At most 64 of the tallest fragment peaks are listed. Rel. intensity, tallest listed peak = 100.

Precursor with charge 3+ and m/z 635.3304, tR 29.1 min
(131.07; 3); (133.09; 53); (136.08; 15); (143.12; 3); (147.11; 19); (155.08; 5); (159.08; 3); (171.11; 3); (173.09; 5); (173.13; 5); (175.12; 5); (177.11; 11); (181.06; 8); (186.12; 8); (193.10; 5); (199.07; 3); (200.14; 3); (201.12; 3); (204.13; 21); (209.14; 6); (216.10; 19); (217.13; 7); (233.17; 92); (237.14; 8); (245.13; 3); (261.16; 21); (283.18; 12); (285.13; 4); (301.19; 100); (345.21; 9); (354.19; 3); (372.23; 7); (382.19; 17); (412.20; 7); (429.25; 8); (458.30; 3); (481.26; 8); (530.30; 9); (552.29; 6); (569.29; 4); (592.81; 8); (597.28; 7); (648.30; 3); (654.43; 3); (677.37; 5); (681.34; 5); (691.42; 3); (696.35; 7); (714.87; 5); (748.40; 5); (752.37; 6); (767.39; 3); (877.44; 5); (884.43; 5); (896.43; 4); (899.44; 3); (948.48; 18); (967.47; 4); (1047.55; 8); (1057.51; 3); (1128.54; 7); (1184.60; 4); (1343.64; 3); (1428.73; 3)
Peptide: FLSQPFHVAEAFTGAPGK (99%)
Formula: C90H130N22O24 | Calculated mass: 1902.9628 Da | Precursor mass error: +3.4 ppm | Share of listed intensity explained: 70% | Cleavages seen: 14 of 17 | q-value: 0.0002 | Protein's organism: Nitrospira moscoviensis | Order not fixed by the main ion series: F1-L2, S3-Q4, P5-F6
Annotation: internal-VA-CO = 143.12 | y1 = 147.11 | internal-PG = 155.08 | internal-TG = 159.08 | internal-VA = 171.11 | internal-LS-CO = 173.13 | y2-H2O = 186.12 | internal-LS = 201.12 | y2 = 204.13 | internal-HV-CO = 209.14 | internal-SQ = 216.10 | internal-PF-CO = 217.13 | a2 = 233.17 | internal-HV = 237.14 | internal-PF = 245.13 | b2 = 261.16 | y3-H2O = 283.18 | internal-FH = 285.13 | y3 = 301.19 | y4 = 372.23 | internal-PFH = 382.19 | y5 = 429.25 | internal-PFHV = 481.26 | y6 = 530.30 | internal-PFHVA = 552.29 | y12^2+ = 592.81 | y7 = 677.37 | internal-PFHVAE = 681.34 | y14^2+ = 714.87 | y8 = 748.40 | y9 = 877.44 | y10 = 948.48 | y11 = 1047.55 | y12 = 1184.60 | y14 = 1428.73

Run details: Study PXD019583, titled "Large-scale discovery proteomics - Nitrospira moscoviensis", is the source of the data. The sample was obtained from Nitrospira moscoviensis. Recorded for this sample: strain: M-1; genome: NZ_CP011801.1; material: cells; medium: NOB mineral salts medium with nitrite; setting: membrane bioreactor, steady state; extract: membrane protein fraction (DDM solubilised). The peptides come from proteins digested with trypsin. The peptides were measured on Q Exactive.